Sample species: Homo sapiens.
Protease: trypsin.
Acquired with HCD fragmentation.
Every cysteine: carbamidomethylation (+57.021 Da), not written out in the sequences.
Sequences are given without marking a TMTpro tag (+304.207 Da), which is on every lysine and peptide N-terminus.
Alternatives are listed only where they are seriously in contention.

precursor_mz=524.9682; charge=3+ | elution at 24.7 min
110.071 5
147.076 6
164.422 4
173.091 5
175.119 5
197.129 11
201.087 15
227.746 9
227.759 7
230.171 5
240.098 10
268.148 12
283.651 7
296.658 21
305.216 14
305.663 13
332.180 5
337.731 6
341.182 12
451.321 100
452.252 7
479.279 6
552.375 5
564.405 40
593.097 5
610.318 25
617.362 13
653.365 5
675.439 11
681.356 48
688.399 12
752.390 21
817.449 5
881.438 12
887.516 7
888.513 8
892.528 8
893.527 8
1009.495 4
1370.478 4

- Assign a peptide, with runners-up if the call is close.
  * M(+15.99)TGAAEQIK (prob. 99%)

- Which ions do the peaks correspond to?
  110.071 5 unknown
147.076 6 unknown
164.422 4 unknown
173.091 5 internal AE-CO
175.119 5 unknown
197.129 11 unknown
201.087 15 internal AE
227.746 9 unknown
227.759 7 unknown
230.171 5 unknown
240.098 10 unknown
268.148 12 unknown
283.651 7 unknown
296.658 21 unknown
305.216 14 whole tag
305.663 13 unknown
332.180 5 unknown
337.731 6 unknown
341.182 12 unknown
451.321 100 y1+
452.252 7 b1+
479.279 6 unknown
552.375 5 unknown
564.405 40 y2+
593.097 5 unknown
610.318 25 b3+
617.362 13 b4-CH4SO+
653.365 5 a4+
675.439 11 y3-NH3+
681.356 48 b4+
688.399 12 b5-CH4SO+
752.390 21 b5+
817.449 5 unknown
881.438 12 b6+
887.516 7 unknown
888.513 8 unknown
892.528 8 unknown
893.527 8 unknown
1009.495 4 b7+
1370.478 4 unknown

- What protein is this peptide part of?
  Translationally-controlled tumor protein (TPT1, P13693), residues 115 to 123; the same sequence is also encoded elsewhere (other genes: 1).

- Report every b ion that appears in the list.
  b1, b3, b4, b5, b6 and b7.

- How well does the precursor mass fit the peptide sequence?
  The theoretical m/z is 524.9686, which gives an error of -0.7 ppm.